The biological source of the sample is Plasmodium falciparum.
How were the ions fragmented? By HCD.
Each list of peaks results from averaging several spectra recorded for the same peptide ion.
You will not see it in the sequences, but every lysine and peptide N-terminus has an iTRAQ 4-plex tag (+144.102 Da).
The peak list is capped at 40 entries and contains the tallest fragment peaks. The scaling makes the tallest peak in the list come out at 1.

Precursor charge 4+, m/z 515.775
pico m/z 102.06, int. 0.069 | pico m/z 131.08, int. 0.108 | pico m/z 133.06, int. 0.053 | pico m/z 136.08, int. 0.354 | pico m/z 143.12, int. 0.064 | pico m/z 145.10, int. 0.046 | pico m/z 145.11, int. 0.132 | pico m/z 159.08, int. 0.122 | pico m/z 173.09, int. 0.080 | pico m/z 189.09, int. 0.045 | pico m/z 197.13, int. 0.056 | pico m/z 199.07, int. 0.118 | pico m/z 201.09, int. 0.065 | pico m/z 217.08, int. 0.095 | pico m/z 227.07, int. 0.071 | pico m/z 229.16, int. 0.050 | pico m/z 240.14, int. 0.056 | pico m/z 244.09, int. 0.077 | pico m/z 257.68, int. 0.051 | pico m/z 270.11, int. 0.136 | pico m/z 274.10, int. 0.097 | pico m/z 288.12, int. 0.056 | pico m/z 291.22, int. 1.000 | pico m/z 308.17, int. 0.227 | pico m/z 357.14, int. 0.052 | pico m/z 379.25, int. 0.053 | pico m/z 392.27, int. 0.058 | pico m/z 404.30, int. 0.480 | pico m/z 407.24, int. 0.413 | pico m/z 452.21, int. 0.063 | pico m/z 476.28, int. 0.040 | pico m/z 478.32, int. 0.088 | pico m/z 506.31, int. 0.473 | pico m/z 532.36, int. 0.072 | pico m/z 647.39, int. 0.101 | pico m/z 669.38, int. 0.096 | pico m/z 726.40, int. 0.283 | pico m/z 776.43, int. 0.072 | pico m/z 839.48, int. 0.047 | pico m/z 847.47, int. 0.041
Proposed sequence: YVVYGLSADTAEDQLK (confidence 99%)
Theoretical neutral mass: 2059.0717 Da | Explained intensity: 89% | Backbone bonds with an ion: 12 of 15
Ion assignments: 291.22 [y_1]; 404.30 [y_2]; 532.36 [y_3]; 647.39 [y_4]; 776.43 [y_5]; 847.47 [y_6]; 308.17 [b_1]; 407.24 [b_2]; 506.31 [b_3]; 669.38 [b_4]; 726.40 [b_5]; 839.48 [b_6]; 379.25 [a_2]; 478.32 [a_3]; 131.08 [internal SA-CO]; 145.10 [internal TA-CO]; 159.08 [internal SA]; 173.09 [internal TA]; 189.09 [internal DT-CO]; 199.07 [internal DT-H2O]; 201.09 [internal AE]; 217.08 [internal DT]; 244.09 [internal DQ]; 270.11 [internal ADT-H2O]; 274.10 [internal SAD]; 288.12 [internal ADT]; 102.06 [Imm-E]; 136.08 [Imm-Y]; 145.11 [cleaved tag]